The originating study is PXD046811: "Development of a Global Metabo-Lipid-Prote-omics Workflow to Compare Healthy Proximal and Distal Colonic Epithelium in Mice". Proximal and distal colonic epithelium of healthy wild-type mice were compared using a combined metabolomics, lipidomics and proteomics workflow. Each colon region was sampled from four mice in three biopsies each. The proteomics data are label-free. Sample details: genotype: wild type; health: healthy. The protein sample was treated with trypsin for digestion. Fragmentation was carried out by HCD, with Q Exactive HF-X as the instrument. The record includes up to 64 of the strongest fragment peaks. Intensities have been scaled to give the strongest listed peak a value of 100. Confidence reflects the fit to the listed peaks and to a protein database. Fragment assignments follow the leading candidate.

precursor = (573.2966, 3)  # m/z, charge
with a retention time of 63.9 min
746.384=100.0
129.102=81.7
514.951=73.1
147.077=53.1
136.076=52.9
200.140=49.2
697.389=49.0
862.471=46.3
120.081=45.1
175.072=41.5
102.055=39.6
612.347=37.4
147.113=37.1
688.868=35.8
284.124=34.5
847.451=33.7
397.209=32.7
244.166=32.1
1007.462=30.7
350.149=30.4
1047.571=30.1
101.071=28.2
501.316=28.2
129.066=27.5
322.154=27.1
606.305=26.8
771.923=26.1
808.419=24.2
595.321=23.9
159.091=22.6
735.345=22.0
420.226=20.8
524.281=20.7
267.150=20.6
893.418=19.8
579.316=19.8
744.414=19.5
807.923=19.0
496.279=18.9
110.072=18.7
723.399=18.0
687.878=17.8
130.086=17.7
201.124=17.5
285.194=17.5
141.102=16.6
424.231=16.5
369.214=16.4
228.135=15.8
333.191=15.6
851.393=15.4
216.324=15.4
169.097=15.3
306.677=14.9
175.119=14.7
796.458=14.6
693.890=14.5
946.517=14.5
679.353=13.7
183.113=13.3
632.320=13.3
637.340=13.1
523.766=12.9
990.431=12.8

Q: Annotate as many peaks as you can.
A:
imm. Q: 101.071
imm. E: 102.055
y1-H2O: 129.102
y1-NH3: 130.086
y1: 147.113
imm. W: 159.091
b5 2+: 306.677
y2: 333.191
y3: 420.226
b5-NH3: 595.321
y4: 606.305
b5: 612.347
y5: 735.345
y7: 893.418
y8-NH3: 990.431
y8: 1007.462

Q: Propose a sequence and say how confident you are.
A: KLQNQVNGTEWSWK (prob. 99%)

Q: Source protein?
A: Exportin-1 (Xpo1, Q6P5F9), residues 479 to 492.

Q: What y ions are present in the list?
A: y1, y2, y3, y4, y5, y7 and y8.

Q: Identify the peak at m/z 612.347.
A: m/z 612.347 is b5: the first 5 residues (KLQNQ), charge 1+.

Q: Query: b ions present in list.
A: b5.